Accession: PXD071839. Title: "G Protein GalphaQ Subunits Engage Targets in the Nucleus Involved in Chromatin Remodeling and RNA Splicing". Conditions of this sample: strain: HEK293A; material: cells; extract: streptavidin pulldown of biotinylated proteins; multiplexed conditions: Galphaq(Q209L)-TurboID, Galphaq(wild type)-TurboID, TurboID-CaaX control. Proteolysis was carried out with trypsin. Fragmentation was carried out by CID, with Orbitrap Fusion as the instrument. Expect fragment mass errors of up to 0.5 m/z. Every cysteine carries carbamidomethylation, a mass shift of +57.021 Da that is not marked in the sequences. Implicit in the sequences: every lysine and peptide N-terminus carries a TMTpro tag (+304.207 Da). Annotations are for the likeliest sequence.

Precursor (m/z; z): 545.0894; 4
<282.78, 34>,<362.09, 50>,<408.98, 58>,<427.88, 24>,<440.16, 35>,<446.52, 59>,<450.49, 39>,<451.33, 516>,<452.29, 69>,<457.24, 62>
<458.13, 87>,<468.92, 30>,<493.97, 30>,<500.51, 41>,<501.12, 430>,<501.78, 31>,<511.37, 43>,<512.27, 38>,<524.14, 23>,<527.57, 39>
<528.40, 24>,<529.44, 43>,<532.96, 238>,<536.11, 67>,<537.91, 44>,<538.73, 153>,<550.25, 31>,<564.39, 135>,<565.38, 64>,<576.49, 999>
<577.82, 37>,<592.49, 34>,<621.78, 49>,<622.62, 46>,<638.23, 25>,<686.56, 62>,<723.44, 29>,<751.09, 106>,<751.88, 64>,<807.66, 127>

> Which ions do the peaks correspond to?
y1 at 451.33, y2 at 564.39, y2 isotope at 565.38, y10^3 at 576.49, b7^2 at 686.56, b4 at 723.44, b8^2 at 751.09, b9^2 at 807.66

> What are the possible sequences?
FTGLSKEELLK [almost certain, 99%]

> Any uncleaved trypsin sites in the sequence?
1, namely after K6.

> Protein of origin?
Amino acid transporter heavy chain SLC3A2 (SLC3A2, P08195), residues 161 to 171.